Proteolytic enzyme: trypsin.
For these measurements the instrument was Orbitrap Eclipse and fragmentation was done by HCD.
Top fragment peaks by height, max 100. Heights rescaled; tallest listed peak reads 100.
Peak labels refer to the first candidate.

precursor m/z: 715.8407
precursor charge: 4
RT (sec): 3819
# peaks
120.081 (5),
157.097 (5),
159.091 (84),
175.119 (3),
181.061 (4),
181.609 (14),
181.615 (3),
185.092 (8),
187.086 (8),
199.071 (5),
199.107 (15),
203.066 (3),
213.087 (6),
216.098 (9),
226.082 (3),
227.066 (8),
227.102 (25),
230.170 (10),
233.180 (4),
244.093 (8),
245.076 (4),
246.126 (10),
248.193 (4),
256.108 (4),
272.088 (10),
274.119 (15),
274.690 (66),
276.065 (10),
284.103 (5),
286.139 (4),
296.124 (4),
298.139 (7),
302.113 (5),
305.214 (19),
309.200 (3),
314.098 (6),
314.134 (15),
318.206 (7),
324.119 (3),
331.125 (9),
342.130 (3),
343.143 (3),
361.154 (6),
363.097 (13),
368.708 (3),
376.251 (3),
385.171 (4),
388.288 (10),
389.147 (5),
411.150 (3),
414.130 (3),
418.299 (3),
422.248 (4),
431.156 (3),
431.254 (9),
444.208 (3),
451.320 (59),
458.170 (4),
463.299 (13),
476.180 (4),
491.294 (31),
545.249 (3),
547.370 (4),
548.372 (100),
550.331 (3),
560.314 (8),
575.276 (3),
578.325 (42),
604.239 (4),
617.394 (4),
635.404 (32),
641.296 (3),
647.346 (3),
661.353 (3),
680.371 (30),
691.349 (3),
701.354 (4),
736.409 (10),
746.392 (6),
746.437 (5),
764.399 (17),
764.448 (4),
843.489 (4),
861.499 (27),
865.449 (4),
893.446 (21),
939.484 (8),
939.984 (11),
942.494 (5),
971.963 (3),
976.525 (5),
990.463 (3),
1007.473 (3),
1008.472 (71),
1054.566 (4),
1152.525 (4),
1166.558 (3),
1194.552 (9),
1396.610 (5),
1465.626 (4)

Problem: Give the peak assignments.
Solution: {"548.372": "y2+", "159.091": "immonium W", "1008.472": "b5+", "274.690": "y2++", "451.320": "y1+", "578.325": "b2+", "635.404": "y3+", "491.294": "b1+", "861.499": "y5+", "227.102": "internal PE", "893.446": "b4+", "305.214": "tag ion", "764.399": "b3+", "199.107": "internal PE-CO", "274.119": "internal SW", "314.134": "internal PES", "363.097": "internal SDC[+57.0215]", "463.299": "a1+", "276.065": "internal DC[+57.0215]", "736.409": "a3+", "331.125": "internal SQD", "431.254": "y5++", "1194.552": "b6+", "216.098": "internal SQ", "244.093": "internal QD", "560.314": "b2-H2O+", "227.066": "internal ED-H2O", "185.092": "internal SP", "318.206": "y3++", "213.087": "internal DP", "746.392": "b3-H2O+", "361.154": "internal C[+57.0215]LS", "1396.610": "b8+", "976.525": "y6+", "746.437": "y4-H2O+", "389.147": "internal DWS", "157.097": "internal SP-CO", "302.113": "internal DW", "422.248": "y5-H2O++", "843.489": "y5-H2O+", "245.076": "internal ED", "764.448": "y4+", "617.394": "y3-H2O+", "865.449": "a4+", "296.124": "internal PES-H2O", "476.180": "internal SDC[+57.0215]L", "256.108": "internal SW-H2O", "309.200": "y3-H2O++", "342.130": "internal DPE", "550.331": "a2+", "343.143": "internal C[+57.0215]LS-H2O", "1166.558": "a6+", "324.119": "internal DPE-H2O", "990.463": "b5-H2O+", "431.156": "internal WED", "444.208": "internal LSQD", "203.066": "internal SD"}

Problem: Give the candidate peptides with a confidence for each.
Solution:
1) [+304.2071]-WSWEDWSDC[+57.0215]LSQDPESPK[+304.2071]	0.99